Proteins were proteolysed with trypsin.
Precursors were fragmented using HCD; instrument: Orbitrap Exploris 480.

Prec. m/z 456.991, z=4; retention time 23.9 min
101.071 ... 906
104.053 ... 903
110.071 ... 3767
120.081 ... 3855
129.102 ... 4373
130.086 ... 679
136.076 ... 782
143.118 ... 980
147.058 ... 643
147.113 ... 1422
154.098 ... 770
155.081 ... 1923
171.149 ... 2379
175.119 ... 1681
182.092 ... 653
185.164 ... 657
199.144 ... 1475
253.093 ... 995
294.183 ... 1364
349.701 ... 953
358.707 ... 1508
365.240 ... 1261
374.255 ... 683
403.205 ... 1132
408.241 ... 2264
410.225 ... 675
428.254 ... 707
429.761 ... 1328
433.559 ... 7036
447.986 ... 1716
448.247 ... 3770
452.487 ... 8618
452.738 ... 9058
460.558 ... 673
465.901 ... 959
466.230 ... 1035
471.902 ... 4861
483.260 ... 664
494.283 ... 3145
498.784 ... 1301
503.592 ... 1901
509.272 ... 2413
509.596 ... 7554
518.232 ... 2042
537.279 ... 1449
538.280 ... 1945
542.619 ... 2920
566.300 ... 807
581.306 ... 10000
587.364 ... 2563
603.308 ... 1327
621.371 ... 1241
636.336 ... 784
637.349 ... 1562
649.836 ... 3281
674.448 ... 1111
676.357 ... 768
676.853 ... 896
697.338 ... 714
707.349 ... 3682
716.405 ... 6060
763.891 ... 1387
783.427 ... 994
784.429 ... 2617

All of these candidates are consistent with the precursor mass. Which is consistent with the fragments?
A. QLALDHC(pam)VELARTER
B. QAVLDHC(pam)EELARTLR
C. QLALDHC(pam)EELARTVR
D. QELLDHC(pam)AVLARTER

It is B, QAVLDHC(pam)EELARTLR.

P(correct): 90%
Peak assignments:
101.071: a1
110.071: imm H
175.119: y1
182.092: b2-H2O
253.093: DH internal
365.240: y6^2
429.761: y7^2
433.559: y10^3
452.487: p-H2O^4
452.738: p-NH3^4
471.902: y11^3
494.283: y8^2
509.272: b5-H2O
509.596: y12^3
542.619: y13^3
566.300: y14^3
581.306: y9^2
649.836: y10^2
707.349: y11^2
763.891: y12^2